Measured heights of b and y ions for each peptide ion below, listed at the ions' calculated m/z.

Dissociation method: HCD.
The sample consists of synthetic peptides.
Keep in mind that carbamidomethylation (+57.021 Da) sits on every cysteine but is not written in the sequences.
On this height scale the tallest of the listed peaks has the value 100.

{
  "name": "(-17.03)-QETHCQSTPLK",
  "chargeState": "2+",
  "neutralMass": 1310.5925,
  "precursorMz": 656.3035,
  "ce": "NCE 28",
  "moz": [147.113, 260.197, 357.250, 384.142, 458.297, 479.188, 485.742, 536.266, 545.329, 600.788, 639.219, 673.388, 767.278, 833.419, 854.310, 955.357, 970.477, 1165.494],
  "rel_int": [53, 12, 100, 3, 16, 38, 50, 30, 17, 3, 22, 18, 35, 56, 16, 44, 6, 31],
  "ann": ["y1", "y2", "y3", "b6 2+", "y4", "b4", "y8 2+", "y9 2+", "y5", "y10 2+", "b5", "y6", "b6", "y7", "b7", "b8", "y8", "b10"]
}

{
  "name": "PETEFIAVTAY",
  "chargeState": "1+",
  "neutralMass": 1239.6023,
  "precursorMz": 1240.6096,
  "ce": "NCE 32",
  "moz": [182.081, 227.103, 328.150, 354.166, 457.193, 604.261, 717.345, 788.383, 887.451],
  "rel_int": [2, 49, 60, 4, 84, 100, 39, 39, 4],
  "ann": ["y1", "b2", "b3", "y3", "b4", "b5", "b6", "b7", "b8"]
}

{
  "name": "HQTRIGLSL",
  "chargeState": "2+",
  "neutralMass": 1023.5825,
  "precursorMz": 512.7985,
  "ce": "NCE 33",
  "moz": [110.071, 132.102, 219.134, 262.140, 266.125, 347.193, 403.735, 447.251, 523.274, 658.425, 693.379, 759.472, 806.463, 887.531, 893.495],
  "rel_int": [100, 7, 16, 3, 22, 7, 11, 16, 3, 3, 4, 45, 6, 54, 2],
  "ann": ["imm. H", "y1", "y2", "b4 2+", "b2", "b6 2+", "b7 2+", "b8 2+", "b4", "y6", "b6", "y7", "b7", "y8", "b8"]
}

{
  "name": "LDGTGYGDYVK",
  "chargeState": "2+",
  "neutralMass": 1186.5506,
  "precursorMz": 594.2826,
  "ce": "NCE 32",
  "moz": [147.113, 229.118, 246.181, 286.140, 372.682, 387.187, 409.245, 451.716, 524.271, 581.293, 744.356, 801.378, 902.425, 959.447, 1074.474],
  "rel_int": [21, 68, 13, 20, 1, 4, 29, 2, 8, 48, 28, 100, 20, 98, 70],
  "ann": ["y1", "b2", "y2", "b3", "y6 2+", "b4", "y3", "y8 2+", "y4", "y5", "y6", "y7", "y8", "y9", "y10"]
}